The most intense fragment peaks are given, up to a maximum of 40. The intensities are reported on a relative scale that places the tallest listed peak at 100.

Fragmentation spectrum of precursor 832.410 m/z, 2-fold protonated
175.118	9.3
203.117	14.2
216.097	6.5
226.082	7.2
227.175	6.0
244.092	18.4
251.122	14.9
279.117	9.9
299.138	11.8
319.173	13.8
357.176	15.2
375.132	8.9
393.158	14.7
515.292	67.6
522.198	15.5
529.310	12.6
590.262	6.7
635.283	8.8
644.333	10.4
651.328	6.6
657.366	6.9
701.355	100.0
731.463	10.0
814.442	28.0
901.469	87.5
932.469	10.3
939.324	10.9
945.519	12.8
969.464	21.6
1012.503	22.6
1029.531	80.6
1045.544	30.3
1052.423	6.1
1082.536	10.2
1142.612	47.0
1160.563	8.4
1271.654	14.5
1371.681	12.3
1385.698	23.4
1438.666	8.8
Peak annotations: 175.12 y1+ +R | 319.17 y3+ +SG | 515.29 y5+ +PV | 644.33 y6+ +E | 701.36 y7+ +G | 814.44 y8+ +I | 901.47 y9+ +S | 1029.53 y10+ +Q | 1142.61 y11+ +L | 1271.65 y12+ +E | 1385.70 y13+ +N | 279.12 b2+ +FM | 393.16 b3+ +N | 522.20 b4+ +E | 635.28 b5+ +L | 1012.50 y10-NH3+ | 251.12 a2+ | 216.10 int. QS | 226.08 int. NE-H2O | 244.09 int. NE | 357.18 int. NEL | 375.13 int. MNE
Suggested sequence: FMNELQSIGEPVSGR
Confidence: very strong
Intensity explained: 75%; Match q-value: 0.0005

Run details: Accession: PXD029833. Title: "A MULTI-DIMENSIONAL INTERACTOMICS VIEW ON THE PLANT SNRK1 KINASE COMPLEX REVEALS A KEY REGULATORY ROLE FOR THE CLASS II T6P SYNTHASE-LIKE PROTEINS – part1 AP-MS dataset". The biological source of the sample is Arabidopsis thaliana. For digestion, trypsin was used.